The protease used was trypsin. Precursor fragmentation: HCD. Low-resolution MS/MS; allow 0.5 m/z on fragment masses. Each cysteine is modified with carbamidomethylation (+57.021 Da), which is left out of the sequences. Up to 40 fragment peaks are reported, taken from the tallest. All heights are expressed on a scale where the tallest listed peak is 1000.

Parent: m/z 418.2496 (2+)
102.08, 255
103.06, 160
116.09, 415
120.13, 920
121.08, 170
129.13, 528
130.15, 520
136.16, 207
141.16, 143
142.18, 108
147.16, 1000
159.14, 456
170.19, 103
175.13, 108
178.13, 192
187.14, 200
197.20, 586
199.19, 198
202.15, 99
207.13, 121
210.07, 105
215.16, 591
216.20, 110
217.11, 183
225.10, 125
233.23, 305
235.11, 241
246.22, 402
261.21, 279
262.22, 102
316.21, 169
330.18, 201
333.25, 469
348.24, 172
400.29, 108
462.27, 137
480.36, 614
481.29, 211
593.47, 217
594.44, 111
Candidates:
1. ELIFSVK	confident, 99%
PTMs: none | Elemental formula: C40H66N8O11 | Calculated monoisotopic mass: 834.4851 Da | Mass error: -0.5 ppm | Measured neutral mass: 834.485 Da | Specificity: one end was not made by the enzyme | Order not fixed by the main ion series: E1-L2
Fragment assignments:
102.08, 255 "a1"
103.06, 160 "none"
116.09, 415 "none"
120.13, 920 "immonium F"
121.08, 170 "none"
129.13, 528 "y1-H2O"
130.15, 520 "none"
136.16, 207 "none"
141.16, 143 "none"
142.18, 108 "none"
147.16, 1000 "y1"
159.14, 456 "none"
170.19, 103 "none"
175.13, 108 "none"
178.13, 192 "none"
187.14, 200 "none"
197.20, 586 "none"
199.19, 198 "none"
202.15, 99 "none"
207.13, 121 "none"
210.07, 105 "none"
215.16, 591 "a2"
216.20, 110 "none"
217.11, 183 "none"
225.10, 125 "b2-H2O"
233.23, 305 "none"
235.11, 241 "none"
246.22, 402 "y2"
261.21, 279 "none"
262.22, 102 "none"
316.21, 169 "y3-NH3"
330.18, 201 "none"
333.25, 469 "y3"
348.24, 172 "none"
400.29, 108 "none"
462.27, 137 "y4-H2O"
480.36, 614 "y4"
481.29, 211 "y4 iso1"
593.47, 217 "y5"
594.44, 111 "y5 iso1"